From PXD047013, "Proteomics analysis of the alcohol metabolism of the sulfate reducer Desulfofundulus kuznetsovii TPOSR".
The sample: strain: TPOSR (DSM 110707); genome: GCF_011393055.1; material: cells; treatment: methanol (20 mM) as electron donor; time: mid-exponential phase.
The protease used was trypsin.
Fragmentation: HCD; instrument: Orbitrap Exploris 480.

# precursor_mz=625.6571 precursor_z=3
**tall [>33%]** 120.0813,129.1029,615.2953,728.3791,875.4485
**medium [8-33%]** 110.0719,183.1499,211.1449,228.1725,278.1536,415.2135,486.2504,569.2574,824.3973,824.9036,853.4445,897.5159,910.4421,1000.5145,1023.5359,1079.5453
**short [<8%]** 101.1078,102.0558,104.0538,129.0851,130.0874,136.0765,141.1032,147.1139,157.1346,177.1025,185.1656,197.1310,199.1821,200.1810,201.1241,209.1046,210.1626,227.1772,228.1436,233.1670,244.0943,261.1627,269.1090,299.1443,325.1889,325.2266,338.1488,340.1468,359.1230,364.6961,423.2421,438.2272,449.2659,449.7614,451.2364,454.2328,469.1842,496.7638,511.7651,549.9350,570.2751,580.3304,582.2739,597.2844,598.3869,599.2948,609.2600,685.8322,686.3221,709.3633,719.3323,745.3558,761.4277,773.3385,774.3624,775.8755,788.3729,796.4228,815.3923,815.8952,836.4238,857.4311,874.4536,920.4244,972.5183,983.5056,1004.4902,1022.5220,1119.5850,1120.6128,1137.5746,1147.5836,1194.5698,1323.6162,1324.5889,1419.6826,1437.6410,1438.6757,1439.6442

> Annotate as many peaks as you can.
y1	147.1139
y2	278.1536
y3	415.2135
y4	486.2504
y5	615.2953
y6	728.3791
y6++	364.6961
y7	875.4485
y7++	438.2272
y8	1022.5220
y8++	511.7651
y9	1079.5453
y10	1194.5698
y11	1323.6162
y12	1437.6410
y12++	719.3323
y13++	775.8755
y14++	824.3973
y14+++	549.9350
b2	228.1725
b3	325.2266
b7	796.4228
b8	853.4445
b9	1000.5145
b10	1147.5836
y1-H2O	129.1029
y1-NH3	130.0874
y5-H2O	597.2844
y5-H2O++	299.1443
y7-H2O	857.4311
y14-H2O++	815.3923
y14-NH3++	815.8952
b2-H2O	210.1626
b2-NH3	211.1449
b8-NH3	836.4238
a1	101.1078
a9	972.5183
a10	1119.5850
internal VP	197.1310
internal AH	209.1046
internal FL-CO	233.1670
internal NE	244.0943
internal FL	261.1627
internal HM	269.1090
internal PLN	325.1889
internal EAH	338.1488
internal AHM	340.1468
internal NED	359.1230
internal PLNE	454.2328
internal PLNED	569.2574
imm. E	102.0558
imm. M	104.0538
imm. H	110.0719
imm. F	120.0813
y14++ 13C	824.9036

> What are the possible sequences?
1. KVPLNEDGFFLEAHMK (very high, 99%)